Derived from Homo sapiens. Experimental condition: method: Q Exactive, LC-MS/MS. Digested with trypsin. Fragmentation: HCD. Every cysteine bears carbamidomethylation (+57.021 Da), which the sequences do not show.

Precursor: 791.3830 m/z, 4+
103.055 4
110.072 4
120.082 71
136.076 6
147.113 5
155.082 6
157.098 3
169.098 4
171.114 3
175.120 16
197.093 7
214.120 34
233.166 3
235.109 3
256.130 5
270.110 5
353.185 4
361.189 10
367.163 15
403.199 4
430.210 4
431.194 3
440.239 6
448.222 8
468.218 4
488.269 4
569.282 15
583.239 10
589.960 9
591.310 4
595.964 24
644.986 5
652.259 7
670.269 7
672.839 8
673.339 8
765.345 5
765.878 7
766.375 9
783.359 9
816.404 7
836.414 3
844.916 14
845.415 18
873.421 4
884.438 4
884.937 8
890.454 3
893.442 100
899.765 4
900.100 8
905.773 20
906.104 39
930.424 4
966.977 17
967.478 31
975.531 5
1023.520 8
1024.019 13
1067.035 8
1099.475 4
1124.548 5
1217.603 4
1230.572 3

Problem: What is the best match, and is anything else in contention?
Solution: VNFSPPGDTN[+0.9840]SLFPGTWYLERVDEQHR - 0.99

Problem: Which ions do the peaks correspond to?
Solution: 110.072 is imm H; 120.082 is imm F; 136.076 is imm Y; 155.082 is PG internal; 175.120 is y1; 197.093 is b2-NH3; 214.120 is b2; 235.109 is FS internal; 256.130 is PGT internal; 270.110 is PGD internal; 361.189 is b3; 367.163 is PPGD internal; 403.199 is FPGT internal; 430.210 is b4-H2O; 431.194 is b4-NH3; 440.239 is y3; 448.222 is b4; 569.282 is y4; 583.239 is PPGDTN[+0.9840] internal; 591.310 is y9^2+; 595.964 is y14^3+; 644.986 is y15^3+; 672.839 is y10^2+; 673.339 is y10^2+ isotope; 765.878 is y11^2+; 766.375 is y11^2+ isotope; 816.404 is y12^2+; 844.916 is y13^2+; 845.415 is y13^2+ isotope; 873.421 is y22^3+; 884.438 is y14-H2O^2+; 884.937 is y14-H2O^2+ isotope; 893.442 is y14^2+; 905.773 is y23^3+; 906.104 is y23^3+ isotope; 966.977 is y15^2+; 967.478 is y15^2+ isotope; 1023.520 is y16^2+; 1024.019 is y16^2+ isotope; 1067.035 is y17^2+; 1099.475 is b11-H2O; 1124.548 is y18^2+; 1230.572 is b12

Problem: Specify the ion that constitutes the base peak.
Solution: The peak at m/z 893.442 is y14^2+: the last 14 residues (PGTWYLERVDEQHR), charge 2+.